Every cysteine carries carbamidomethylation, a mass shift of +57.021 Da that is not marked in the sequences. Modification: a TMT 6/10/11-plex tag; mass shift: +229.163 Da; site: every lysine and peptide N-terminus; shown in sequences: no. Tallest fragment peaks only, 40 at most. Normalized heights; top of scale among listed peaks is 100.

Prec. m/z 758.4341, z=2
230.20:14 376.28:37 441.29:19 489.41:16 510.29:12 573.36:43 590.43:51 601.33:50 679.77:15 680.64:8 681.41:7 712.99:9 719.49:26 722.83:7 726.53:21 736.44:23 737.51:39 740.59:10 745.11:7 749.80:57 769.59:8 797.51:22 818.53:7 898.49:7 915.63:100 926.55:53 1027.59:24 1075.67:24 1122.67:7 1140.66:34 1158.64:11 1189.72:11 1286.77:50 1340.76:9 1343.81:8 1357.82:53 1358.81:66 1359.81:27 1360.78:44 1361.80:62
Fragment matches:
m/z 915.63: y6
m/z 749.80: precursor-H2O 2+
m/z 926.55: b6
m/z 590.43: y3
m/z 601.33: b3
m/z 573.36: a3
m/z 376.28: y1
m/z 1140.66: b8
m/z 719.49: y4
m/z 1075.67: y7
m/z 1027.59: b7
m/z 797.51: b5
m/z 441.29: b2
m/z 489.41: y2
m/z 1189.72: y8
m/z 769.59: a5
m/z 1122.67: b8-H2O
m/z 898.49: a6
m/z 818.53: y5
Candidate peptides:
1. PNCPVETLK (99%)
PTMs: only the fixed ones
Elemental formula: C61[13C]8H116N14[15N]2O19S
Monoisotopic mass: 1514.8532 Da
Precursor error: +0.3 ppm
Explained intensity: 54%
Bonds covered: 8 of 8
Source protein: Cyclin-dependent kinase 7 (CDK7, P50613)
Observed mass: 1514.854 Da
Residues whose order the peaks leave open: none

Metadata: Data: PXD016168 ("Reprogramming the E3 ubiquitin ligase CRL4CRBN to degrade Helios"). Sample origin: Homo sapiens. Experimental condition: run type: fraction series; strain: Jurkat; material: cells; health: T-cell acute lymphoblastic leukemia cell line; time: 4 hours; tmt channels: vehicle (DMSO) x3, ALV1 1 µM, ALV2 1 µM; fraction: 10. The proteins had been digested by trypsin. MS instrument: Orbitrap Fusion Lumos | fragmentation: CID. Expect fragment mass errors of up to 0.5 m/z.